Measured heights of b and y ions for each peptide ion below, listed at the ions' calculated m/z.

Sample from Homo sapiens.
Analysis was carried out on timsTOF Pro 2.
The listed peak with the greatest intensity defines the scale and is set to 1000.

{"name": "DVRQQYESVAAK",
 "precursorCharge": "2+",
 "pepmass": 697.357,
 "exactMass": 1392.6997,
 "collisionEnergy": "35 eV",
 "peak_list": [[218.150, 433, "y2"], [289.187, 440, "y3"], [371.204, 254, "b3"], [388.255, 202, "y4"], [475.287, 261, "y5"], [499.262, 187, "b4"], [604.330, 410, "y6"], [627.321, 873, "b5"], [767.393, 239, "y7"], [790.384, 403, "b6"], [895.452, 284, "y8"], [919.427, 492, "b7"], [1006.459, 1000, "b8"], [1023.511, 231, "y9"], [1105.527, 545, "b9"], [1176.564, 754, "b10"], [1179.612, 164, "y10"], [1247.601, 448, "b11"]]}

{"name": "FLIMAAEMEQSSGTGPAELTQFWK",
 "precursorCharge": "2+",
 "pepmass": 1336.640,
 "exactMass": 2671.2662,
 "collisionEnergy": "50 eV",
 "peak_list": [[480.261, 137, "y3"], [608.319, 548, "y4"], [709.367, 137, "y5"], [776.401, 1000, "b7"], [907.442, 301, "b8"], [951.493, 452, "y7"], [1176.605, 562, "y10"], [1251.575, 205, "b11"], [1334.674, 137, "y12"], [1421.706, 288, "y13"], [1496.676, 452, "b14"], [1508.738, 288, "y14"], [1636.797, 534, "y15"]]}

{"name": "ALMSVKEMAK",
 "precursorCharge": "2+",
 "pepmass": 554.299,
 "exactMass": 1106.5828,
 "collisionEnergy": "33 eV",
 "peak_list": [[218.150, 1000, "y2"], [316.169, 197, "b3"], [349.190, 475, "y3"], [478.233, 738, "y4"], [606.328, 918, "y5"], [705.396, 213, "y6"], [759.407, 623, "b7"], [792.428, 574, "y7"], [923.469, 180, "y8"], [961.485, 213, "b9"]]}

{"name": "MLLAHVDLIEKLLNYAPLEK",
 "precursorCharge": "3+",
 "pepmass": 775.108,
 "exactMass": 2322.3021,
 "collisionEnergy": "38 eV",
 "peak_list": [[245.132, 379, "b2"], [276.155, 326, "y2"], [358.216, 589, "b3"], [429.253, 105, "b4"], [486.292, 1000, "y4"], [530.805, 463, "y9^2"], [557.329, 116, "y5"], [566.312, 358, "b5"], [594.853, 631, "y10^2"], [632.360, 726, "b11^2"], [659.374, 453, "y11^2"], [665.380, 421, "b6"], [688.902, 400, "b12^2"], [715.916, 684, "y12^2"], [720.393, 547, "y6"], [745.444, 432, "b13^2"], [780.407, 242, "b7"], [834.436, 368, "y7"], [879.506, 442, "y15^2"], [893.491, 337, "b8"], [919.516, 105, "b16^2"], [947.520, 653, "y8"], [948.035, 432, "y16^2"], [983.554, 748, "y17^2"], [1006.575, 505, "b9"], [1024.584, 116, "b18^2"], [1040.096, 242, "y18^2"], [1060.604, 589, "y9"], [1096.638, 116, "y19^2"], [1135.618, 274, "b10"], [1188.699, 221, "y10"], [1317.741, 242, "y11"], [1376.797, 116, "b12"], [1658.936, 526, "y14"]]}

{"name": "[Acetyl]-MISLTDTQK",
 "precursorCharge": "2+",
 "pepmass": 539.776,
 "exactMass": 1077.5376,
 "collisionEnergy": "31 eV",
 "peak_list": [[275.171, 198, "y2"], [287.142, 79, "b2"], [374.174, 167, "b3"], [376.219, 373, "y3"], [491.246, 865, "y4"], [588.306, 190, "b5"], [592.294, 929, "y5"], [705.378, 278, "y6"], [792.410, 1000, "y7"], [905.494, 373, "y8"]]}